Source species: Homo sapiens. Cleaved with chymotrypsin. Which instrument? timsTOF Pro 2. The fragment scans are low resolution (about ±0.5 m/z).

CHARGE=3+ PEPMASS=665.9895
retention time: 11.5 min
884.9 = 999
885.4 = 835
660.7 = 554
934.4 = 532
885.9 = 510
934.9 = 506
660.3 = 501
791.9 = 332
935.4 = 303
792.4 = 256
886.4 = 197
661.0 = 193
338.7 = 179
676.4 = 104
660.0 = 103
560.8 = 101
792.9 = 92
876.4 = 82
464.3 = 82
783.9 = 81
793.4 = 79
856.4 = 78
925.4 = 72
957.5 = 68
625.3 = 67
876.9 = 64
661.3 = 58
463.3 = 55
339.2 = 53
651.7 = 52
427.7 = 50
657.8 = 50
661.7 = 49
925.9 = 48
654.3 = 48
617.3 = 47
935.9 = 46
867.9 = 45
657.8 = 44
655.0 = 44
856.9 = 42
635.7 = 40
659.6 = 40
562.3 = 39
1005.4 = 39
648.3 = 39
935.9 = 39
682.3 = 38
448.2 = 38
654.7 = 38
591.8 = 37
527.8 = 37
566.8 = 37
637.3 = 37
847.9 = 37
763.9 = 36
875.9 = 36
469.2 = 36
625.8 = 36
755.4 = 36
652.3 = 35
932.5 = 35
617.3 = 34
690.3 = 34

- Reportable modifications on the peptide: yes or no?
  Yes. Modification list: carbamidomethylation on C16.

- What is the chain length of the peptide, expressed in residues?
  17 amino acid residues.

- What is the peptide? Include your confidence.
  KVGEGFEEETVDGRKC(+57.02)R (high, 99%)

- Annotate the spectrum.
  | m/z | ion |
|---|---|
| 338.7 | y5++ |
| 463.3 | y3+ |
| 560.8 | y9++ |
| 625.3 | y10++ |
| 660.3 | prec-H2O+++ |
| 661.0 | b12++ |
| 676.4 | y5+ |
| 791.9 | y13++ |
| 856.4 | y14++ |
| 876.4 | b8+ |
| 884.9 | y15++ |
| 934.4 | y16++ |
| 1005.4 | b9+ |